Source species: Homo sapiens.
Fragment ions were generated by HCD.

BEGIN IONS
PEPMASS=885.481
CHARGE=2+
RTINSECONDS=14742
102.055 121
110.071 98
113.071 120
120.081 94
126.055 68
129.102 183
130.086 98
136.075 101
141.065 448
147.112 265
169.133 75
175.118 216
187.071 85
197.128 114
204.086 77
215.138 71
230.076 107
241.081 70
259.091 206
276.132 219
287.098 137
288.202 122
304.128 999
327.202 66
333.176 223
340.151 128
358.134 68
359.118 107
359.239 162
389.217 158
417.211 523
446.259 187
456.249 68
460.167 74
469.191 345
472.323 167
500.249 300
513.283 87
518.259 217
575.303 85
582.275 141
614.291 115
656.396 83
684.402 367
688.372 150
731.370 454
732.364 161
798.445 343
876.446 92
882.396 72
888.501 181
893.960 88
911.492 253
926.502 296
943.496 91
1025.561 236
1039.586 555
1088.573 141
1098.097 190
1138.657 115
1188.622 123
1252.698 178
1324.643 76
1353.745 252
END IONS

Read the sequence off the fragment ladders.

The precursor at m/z 885.481, charge 2+, has a neutral mass of 1768.947 Da.

y series from the C-terminal end, starting value H2O + H+ (19.018):
y1 175.118: +156.100 = R
y2 288.202: +113.084 = L/I
y3 359.239: +71.037 = A
y4 472.323: +113.084 = L/I
y6 684.402: +212.079 = possibly D + P
y7 798.445: +114.043 = N
y8 926.502: +128.057 = Q
y9 1039.586: +113.084 = L/I
y10 1138.657: +99.071 = V
y11 1252.698: +114.041 = N
y12 1353.745: +101.047 = T
From the last y ion to the intact peptide (MH+): 416.21 = a gap, left open

Reading from the N-terminal end, the b series starts at a proton (1.007):
b1 141.065: +140.058 = P with the terminal +43.01
b2 304.128: +163.063 = Y
b3 417.211: +113.083 = L/I
b4 518.259: +101.048 = T
b6 731.370: +213.111 = possibly G + R, or N + V

From these steps alone: [Carbamyl]-PYLTNVLQN[gap 212.079]LALR. L is written for L/I.

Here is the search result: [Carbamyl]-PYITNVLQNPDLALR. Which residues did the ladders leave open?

PD weighs 212.080, for the gap of 212.079.
Its calculated mass is 1768.947 Da, and the precursor gives 1768.947.

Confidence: firm
Matched peaks: 304.13 [b2] | 1039.59 [y9] | 417.21 [b3] | 731.37 [b6] | 141.07 [b1] | 684.40 [y6] | 798.45 [y7] | 500.25 [b4-H2O] | 926.50 [y8] | 1353.75 [y12] | 276.13 [a2] | 518.26 [b4] | 175.12 [y1] | 1252.70 [y11] | 472.32 [y4] | 359.24 [y3] | 389.22 [a3] | 288.20 [y2] | 113.07 [a1] | 614.29 [b5-H2O] | 1138.66 [y10] | 197.13 [int(IT-H2O)] | 136.08 [imm(Y)] | 215.14 [int(IT)] | 327.20 [int(NVL)]